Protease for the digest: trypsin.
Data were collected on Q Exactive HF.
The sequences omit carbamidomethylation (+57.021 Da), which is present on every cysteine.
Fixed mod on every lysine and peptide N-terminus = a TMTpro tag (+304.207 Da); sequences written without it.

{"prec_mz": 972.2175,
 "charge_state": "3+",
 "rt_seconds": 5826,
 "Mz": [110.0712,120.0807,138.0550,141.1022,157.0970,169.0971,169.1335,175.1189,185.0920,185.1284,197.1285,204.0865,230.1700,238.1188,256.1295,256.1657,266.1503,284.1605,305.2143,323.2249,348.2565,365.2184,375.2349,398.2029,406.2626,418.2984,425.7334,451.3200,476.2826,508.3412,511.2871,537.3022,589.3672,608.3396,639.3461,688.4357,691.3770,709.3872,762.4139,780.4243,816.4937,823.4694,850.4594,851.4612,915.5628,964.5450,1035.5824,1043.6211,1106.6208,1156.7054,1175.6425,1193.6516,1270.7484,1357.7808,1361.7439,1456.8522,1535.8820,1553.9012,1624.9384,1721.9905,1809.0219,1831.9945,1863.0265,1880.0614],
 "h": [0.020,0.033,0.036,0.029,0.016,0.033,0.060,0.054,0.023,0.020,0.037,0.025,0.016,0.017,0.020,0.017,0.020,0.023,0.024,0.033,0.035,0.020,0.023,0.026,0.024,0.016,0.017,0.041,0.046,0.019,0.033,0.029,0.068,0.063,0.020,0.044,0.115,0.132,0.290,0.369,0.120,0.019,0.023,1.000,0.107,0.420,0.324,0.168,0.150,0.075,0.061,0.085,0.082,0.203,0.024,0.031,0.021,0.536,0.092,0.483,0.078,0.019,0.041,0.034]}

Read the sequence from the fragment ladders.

Converting the precursor at m/z 972.2175 (3+) to neutral mass gives 2913.631 Da.

y-ion ladder, read starting at the C-terminus, from H2O plus a proton (19.018):
y1 175.1189: +156.1011 = R
y3 375.2349: +200.1160 = a gap that fits L/I + S, or T + V (order open)
y4 476.2826: +101.0477 = T
y5 589.3672: +113.0846 = L/I
y6 688.4357: +99.0685 = V
y7 816.4937: +128.0580 = Q
y8 915.5628: +99.0691 = V
y9 1043.6211: +128.0583 = Q
y10 1156.7054: +113.0843 = L/I
y11 1270.7484: +114.0430 = N
y12 1357.7808: +87.0324 = S
y13 1456.8522: +99.0714 = V
y14 1553.9012: +97.0490 = P
y15 1624.9384: +71.0372 = A
y16 1721.9905: +97.0521 = P
y17 1809.0219: +87.0314 = S
y18 1880.0614: +71.0395 = A
How far from the last y ion to MH+? 1034.58 = a gap, left open

From the N-terminus, the b series, with one proton (1.007) as its origin:
b1 406.2626: +405.2553 = T with the terminal +304.21
b2 537.3022: +131.0396 = M
b3 608.3396: +71.0374 = A
b4 709.3872: +101.0476 = T
b5 780.4243: +71.0371 = A
b6 851.4612: +71.0369 = A
b7 964.5450: +113.0838 = L/I
b8 1035.5824: +71.0374 = A
b9 1106.6208: +71.0384 = A
b10 1193.6516: +87.0308 = S
b12 1361.7439: +168.0923 = a gap that fits A + P (order open)

These singly charged ions give only part of the sequence: TMATAALAASPAPVSNLQVQVLT[200.1160 Da]R. Read L as L or I.

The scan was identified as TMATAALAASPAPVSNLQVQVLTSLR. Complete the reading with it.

The gap of 200.1160 is SL, calculated 200.116.
Peptide mass: 2913.628 Da (calculated).

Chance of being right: 0.99
Annotated peaks: 141.1022: int. PA-CO | 157.0970: int. SP-CO | 169.0971: int. PA | 169.1335: int. PV-CO | 175.1189: y1 | 185.0920: int. SP | 185.1284: int. AL | 197.1285: int. PV | 238.1188: int. ASP-H2O | 256.1295: int. ASP | 256.1657: int. AAL | 266.1503: int. PAP | 284.1605: int. PVS | 305.2143: whole tag | 365.2184: int. PAPV | 375.2349: y3 | 398.2029: int. PVSN | 406.2626: b1 | 476.2826: y4 | 511.2871: int. PVSNL | 537.3022: b2 | 589.3672: y5 | 608.3396: b3 | 639.3461: int. PVSNLQ | 688.4357: y6 | 691.3770: b4-H2O | 709.3872: b4 | 762.4139: b5-H2O | 780.4243: b5 | 816.4937: y7 | 823.4694: a6 | 851.4612: b6 | 915.5628: y8 | 964.5450: b7 | 1035.5824: b8 | 1043.6211: y9 | 1106.6208: b9 | 1156.7054: y10 | 1175.6425: b10-H2O | 1193.6516: b10 | 1270.7484: y11 | 1357.7808: y12 | 1361.7439: b12 | 1456.8522: y13 | 1535.8820: y14-H2O | 1553.9012: y14 | 1624.9384: y15 | 1721.9905: y16 | 1809.0219: y17 | 1863.0265: y18-NH3 | 1880.0614: y18